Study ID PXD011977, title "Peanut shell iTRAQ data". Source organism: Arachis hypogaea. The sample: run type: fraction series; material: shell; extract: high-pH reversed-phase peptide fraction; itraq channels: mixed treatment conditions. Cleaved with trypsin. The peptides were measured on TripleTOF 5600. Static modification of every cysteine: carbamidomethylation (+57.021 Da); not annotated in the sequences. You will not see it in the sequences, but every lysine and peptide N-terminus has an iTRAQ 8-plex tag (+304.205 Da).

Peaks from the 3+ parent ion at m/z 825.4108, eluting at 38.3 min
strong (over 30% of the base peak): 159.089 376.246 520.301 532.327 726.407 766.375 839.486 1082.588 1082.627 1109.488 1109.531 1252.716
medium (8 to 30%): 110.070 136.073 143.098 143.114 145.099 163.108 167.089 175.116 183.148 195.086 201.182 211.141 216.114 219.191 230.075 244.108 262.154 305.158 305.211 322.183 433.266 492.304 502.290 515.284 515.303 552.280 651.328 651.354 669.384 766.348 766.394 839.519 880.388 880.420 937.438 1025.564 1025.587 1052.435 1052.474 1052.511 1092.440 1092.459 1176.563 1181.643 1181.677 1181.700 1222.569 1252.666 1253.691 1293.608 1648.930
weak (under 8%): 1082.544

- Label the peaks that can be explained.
  110.070 Imm-H | 159.089 Imm-W | 175.116 y1 | 195.086 int(GH) | 216.114 int(GW-CO) | 230.075 int(DN) | 244.108 int(GW) | 305.158 y2-NH3 | 305.211 whole tag | 322.183 y2 | 376.246 b1 | 433.266 b2 | 492.304 a3 | 502.290 b3-H2O | 515.303 y4-NH3 | 520.301 b3 | 532.327 y4 | 651.354 b4 | 669.384 y5 | 726.407 y6 | 766.375 b5 | 839.486 y7 | 880.420 b6 | 937.438 b7 | 1025.564 y8 | 1052.474 b8 | 1082.588 y9 | 1092.459 b9-NH3 | 1109.488 b9 | 1181.643 y10 | 1222.569 b10 | 1252.716 y11 | 1293.608 b11

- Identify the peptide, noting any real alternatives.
  AGSMDNGDGIAVGWLGHPIFR
Assignment confidence: almost certain
Runners-up: none

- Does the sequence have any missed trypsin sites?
  The peptide contains none.

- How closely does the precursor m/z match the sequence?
  The calculated value is m/z 825.4232, and the resulting error is -15.1 ppm.

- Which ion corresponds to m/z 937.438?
  The peak at m/z 937.438 is the ion b7, which here means the first 7 residues (AGSMDNG), charge 1+.

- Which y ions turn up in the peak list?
  y1, y2, y4, y5, y6, y7, y8, y9, y10 and y11.